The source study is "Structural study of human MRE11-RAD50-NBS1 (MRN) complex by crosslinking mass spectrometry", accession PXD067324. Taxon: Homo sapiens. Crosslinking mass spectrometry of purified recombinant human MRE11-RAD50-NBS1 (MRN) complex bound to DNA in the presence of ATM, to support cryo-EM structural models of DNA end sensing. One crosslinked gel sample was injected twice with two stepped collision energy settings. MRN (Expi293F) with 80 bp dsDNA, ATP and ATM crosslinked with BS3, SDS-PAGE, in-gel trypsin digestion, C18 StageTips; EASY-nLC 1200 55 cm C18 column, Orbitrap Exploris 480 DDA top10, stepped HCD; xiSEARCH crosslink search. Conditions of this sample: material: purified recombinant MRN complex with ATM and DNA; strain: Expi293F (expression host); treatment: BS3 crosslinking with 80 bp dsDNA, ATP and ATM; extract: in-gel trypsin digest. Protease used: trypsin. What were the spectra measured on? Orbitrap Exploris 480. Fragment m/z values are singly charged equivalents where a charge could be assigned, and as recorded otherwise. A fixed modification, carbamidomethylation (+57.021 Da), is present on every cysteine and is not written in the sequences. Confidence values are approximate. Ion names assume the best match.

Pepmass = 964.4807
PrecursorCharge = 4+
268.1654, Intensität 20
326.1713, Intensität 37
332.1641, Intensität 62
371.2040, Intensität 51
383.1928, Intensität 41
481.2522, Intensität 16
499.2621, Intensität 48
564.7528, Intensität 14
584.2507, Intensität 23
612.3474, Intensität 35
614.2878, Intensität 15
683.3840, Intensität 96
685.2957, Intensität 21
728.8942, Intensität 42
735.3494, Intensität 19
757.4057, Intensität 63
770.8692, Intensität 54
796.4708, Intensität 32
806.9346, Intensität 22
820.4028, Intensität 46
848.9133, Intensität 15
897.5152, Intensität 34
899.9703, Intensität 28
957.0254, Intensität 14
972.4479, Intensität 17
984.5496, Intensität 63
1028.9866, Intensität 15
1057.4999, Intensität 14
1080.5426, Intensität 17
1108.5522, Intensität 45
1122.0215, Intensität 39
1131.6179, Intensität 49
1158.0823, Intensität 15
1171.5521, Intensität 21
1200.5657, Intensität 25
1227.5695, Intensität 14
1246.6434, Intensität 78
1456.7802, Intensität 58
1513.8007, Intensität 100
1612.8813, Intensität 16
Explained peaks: y(3) +HSK at 371.2040 | y(4) +Q at 499.2621 | y(5) +I at 612.3474 | y(6) +A at 683.3840 | y(7) +I at 796.4708 | y(8) +T at 897.5152 | y(9) +S at 984.5496 | y(10) +F at 1131.6179 | y(11) +D at 1246.6434 | y(13) +PI at 1456.7802 | y(13)++ at 728.8942 | y(14) +G at 1513.8007 | y(14)++ at 757.4057 | y(15) +V at 1612.8813 | y(15)++ at 806.9346 | y(17)++ +GE at 899.9703 | y(21)++ at 1108.5522 | y(22)++ +V at 1158.0823 | b(3) +M(ox)AI at 332.1641 | b(5) +N(deam)H at 584.2507 | b(6) +T at 685.2957 | b(10)++ at 564.7528 | b(11) +V at 1227.5695 | b(11)++ at 614.2878 | b(13)++ +LE at 735.3494 | b(14)++ +A at 770.8692 | b(15)++ +V at 820.4028 | b(16)++ +G at 848.9133 | b(18)++ +SC at 972.4479 | b(19)++ +L at 1028.9866 | b(20)++ +G at 1057.4999 | b(21)++ +E at 1122.0215 | b(22)++ +V at 1171.5521 | y(4)-H2O at 481.2522 | b(3)-CH4SO at 268.1654 | b(4)-CH4SO at 383.1928 | internal PID at 326.1713
ID: M(ox)AIN(deam)HTGEKEVLEAVGSCLGEVGPIDFSTIAIQHSK - fairly confident / MAIN(deam)H(ox)TGEKEVLEAVGSCLGEVGPIDFSTIAIQHSK - doubtful
The fragments leave the site open.
Calculated mass: 3853.8866 Da
Intensity explained: 96%
Bond coverage: 24 of 35
Source protein: Serine-protein kinase ATM (ATM, Q13315)
Position in protein: 1657-1692
Observed mass: 3853.894 Da